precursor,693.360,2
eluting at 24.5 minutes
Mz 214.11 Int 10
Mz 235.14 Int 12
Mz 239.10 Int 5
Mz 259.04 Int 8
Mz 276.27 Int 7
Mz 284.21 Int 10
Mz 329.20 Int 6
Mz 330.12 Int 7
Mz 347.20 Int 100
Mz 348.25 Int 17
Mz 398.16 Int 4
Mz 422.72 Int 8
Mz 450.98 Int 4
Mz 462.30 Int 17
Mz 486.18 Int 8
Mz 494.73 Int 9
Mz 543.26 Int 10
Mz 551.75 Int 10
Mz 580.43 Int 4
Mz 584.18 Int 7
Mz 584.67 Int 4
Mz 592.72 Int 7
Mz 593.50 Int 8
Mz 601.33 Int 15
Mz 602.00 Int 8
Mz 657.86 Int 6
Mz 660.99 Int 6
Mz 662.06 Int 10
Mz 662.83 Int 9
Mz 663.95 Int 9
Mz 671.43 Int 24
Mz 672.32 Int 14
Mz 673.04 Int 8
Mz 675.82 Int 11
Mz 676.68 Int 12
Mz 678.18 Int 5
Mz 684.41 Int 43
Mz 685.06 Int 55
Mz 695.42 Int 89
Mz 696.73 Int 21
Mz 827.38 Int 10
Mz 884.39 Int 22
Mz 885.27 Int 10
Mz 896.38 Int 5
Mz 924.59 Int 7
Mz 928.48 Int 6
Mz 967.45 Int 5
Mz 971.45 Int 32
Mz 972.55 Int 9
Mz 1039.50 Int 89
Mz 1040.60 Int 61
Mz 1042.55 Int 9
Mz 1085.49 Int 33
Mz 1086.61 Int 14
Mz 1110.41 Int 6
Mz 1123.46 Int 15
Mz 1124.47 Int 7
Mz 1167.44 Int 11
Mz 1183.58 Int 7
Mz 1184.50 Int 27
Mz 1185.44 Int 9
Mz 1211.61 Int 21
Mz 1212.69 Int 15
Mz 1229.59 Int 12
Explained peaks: 276.27 (y2 +TR), 347.20 (y3 +A), 462.30 (y4 +D), 422.72 (y7++ +PRE), 494.73 (y9++ +SG), 551.75 (y10++ +N), 601.33 (y11++ +V), 657.86 (y12++ +I), 284.21 (b3 +AIV), 398.16 (b4 +N), 924.59 (b9), 1039.50 (b10 +D), 1110.41 (b11 +A), 1211.61 (b12 +T), 259.04 (y2-NH3), 329.20 (y3-H2O), 330.12 (y3-NH3), 827.38 (y7-NH3), 884.39 (y8-NH3), 971.45 (y9-NH3), 1085.49 (y10-NH3), 1184.50 (y11-NH3), 684.41 (parent-H2O++), 885.27 (y8-NH3 iso1), 972.55 (y9-NH3 iso1), 1040.60 (b10 iso1), 1086.61 (y10-NH3 iso1), 1185.44 (y11-NH3 iso1), 1212.69 (b12 iso1)
Top hit: AIVNSGPREDATR [almost certain, 99%]
Formula: C56H96N20O21
Theoretical neutral mass: 1384.7059 Da
Bond coverage: 9 of 12
Measured neutral mass: 1384.705 Da

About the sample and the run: Material from Arabidopsis thaliana was analysed. Peptides were produced with trypsin as the protease. Recorded with HCD fragmentation (instrument: Orbitrap Fusion). The fragment scans are low resolution (about ±0.5 m/z).